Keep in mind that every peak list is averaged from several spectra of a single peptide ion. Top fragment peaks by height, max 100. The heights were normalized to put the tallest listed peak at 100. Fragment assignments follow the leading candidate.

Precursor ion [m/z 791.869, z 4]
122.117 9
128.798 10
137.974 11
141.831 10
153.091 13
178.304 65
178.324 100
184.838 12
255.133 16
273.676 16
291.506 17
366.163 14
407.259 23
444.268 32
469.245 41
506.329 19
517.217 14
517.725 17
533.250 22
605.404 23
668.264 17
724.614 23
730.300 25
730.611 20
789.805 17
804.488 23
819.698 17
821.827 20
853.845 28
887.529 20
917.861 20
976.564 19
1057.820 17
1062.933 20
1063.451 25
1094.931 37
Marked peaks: 533.250 is y5; 517.217 is y9++; 853.845 is y15++; 917.861 is y16++; 1094.931 is y19++; 730.300 is y19+++; 407.259 is b4; 506.329 is b5; 605.404 is b6; 804.488 is b8; 976.564 is b10; 469.245 is y5-CH4SO; 821.827 is y15-CH4SO++; 1062.933 is y19-CH4SO++; 887.529 is b9-H2O; 517.725 is y9++ isotope; 1063.451 is y19-CH4SO++ isotope
Best hit: VPLPVVAQTAPEQQEENN[Deamidated]ADNRDN[Deamidated]GGM[Oxidation]PR (confidence 0.30) or VPLPVVAQTAPEQQEEN[Deamidated]NADNRDN[Deamidated]GGM[Oxidation]PR (confidence 0.25) or VPLPVVAQTAPEQQEENNADN[Deamidated]RDN[Deamidated]GGM[Oxidation]PR (confidence 0.25)

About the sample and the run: The sample is from Escherichia coli. Tandem mass spectra were obtained by HCD.